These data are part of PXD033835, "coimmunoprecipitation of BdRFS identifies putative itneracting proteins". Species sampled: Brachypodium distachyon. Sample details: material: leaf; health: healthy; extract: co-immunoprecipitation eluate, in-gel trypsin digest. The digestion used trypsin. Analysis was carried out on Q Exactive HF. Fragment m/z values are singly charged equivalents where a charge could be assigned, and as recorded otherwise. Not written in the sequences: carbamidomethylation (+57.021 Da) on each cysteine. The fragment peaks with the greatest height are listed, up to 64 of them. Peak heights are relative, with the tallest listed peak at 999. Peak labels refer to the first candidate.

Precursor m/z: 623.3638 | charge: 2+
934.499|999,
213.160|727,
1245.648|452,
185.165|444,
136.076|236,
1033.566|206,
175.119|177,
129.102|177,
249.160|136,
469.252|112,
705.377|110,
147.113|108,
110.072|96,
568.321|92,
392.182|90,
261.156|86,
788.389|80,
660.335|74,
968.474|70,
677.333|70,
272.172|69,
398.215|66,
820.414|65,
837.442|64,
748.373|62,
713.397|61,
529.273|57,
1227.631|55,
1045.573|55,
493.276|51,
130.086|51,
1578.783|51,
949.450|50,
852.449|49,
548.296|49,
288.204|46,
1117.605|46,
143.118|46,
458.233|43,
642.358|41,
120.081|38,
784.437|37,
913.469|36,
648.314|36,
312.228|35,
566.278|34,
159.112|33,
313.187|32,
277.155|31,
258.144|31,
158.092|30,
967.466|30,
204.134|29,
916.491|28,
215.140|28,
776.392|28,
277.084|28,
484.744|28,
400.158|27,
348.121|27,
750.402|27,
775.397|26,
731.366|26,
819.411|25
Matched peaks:
mz,ion
120.081,imm F
129.102,y1-H2O
130.086,y1-NH3
147.113,y1
185.165,a2
213.160,b2
258.144,y2-NH3
312.228,b3
313.187,int PSK
493.276,y4
660.335,int PSKEFA
820.414,y7-NH3
837.442,y7
916.491,y8-H2O
934.499,y8
1033.566,y9
Peptide: LVVPSKEFAQK (99%)
Formula: C58H96N14O16
Error: +0.1 ppm
Bond coverage: 5 of 10
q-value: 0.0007
Protein's organism: Brachypodium distachyon
Precursor neutral mass: 1244.713 Da
Residues whose order the peaks leave open: L1-V2, S5-E7, F8-Q10